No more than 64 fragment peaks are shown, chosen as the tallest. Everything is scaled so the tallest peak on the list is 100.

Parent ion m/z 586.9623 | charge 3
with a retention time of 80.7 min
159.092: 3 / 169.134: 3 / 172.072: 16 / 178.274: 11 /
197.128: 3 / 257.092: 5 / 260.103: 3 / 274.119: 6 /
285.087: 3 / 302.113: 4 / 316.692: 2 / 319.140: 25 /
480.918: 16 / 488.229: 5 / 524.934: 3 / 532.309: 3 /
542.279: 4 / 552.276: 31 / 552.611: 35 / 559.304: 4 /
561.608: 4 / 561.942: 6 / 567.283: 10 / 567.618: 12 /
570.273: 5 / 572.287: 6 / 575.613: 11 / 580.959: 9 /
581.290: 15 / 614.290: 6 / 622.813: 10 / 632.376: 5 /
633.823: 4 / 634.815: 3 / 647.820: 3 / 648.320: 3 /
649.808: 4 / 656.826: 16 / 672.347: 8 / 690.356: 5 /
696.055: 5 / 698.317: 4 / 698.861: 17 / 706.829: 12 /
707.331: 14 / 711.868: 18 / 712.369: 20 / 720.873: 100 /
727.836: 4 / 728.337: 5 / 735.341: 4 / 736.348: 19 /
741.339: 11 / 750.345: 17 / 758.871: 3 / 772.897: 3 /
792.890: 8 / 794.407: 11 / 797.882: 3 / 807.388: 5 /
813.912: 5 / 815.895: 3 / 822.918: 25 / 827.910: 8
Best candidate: NGFPVFATIIEANSIK, carrying a calcium ion in place of two protons (+37.947 Da) at an undetermined site
Confidence: 40%
Other possibilities: something else (confidence 60%)
Explained peaks: y_13(2+) 720.87 | y_15(2+) 822.92 | b_3 319.14 | y_13-18(2+) M+1 712.37 | y_13-18(2+) 711.87 | b_2 172.07 | y_13(3+) 480.92 | p-17(3+) 581.29 | y_14(2+) 794.41 | y_11(2+) 622.81 | p-18(3+) 580.96 | y_12(2+) 672.35 | y_15-18(2+) 813.91 | b_3-17 302.11 | internal PV-28 169.13 | y_5 532.31 | internal PV 197.13

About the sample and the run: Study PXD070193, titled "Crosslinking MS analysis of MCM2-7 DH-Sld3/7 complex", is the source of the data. The sample was prepared from Saccharomyces cerevisiae. For digestion, trypsin was used. Recorded on Orbitrap Fusion Lumos.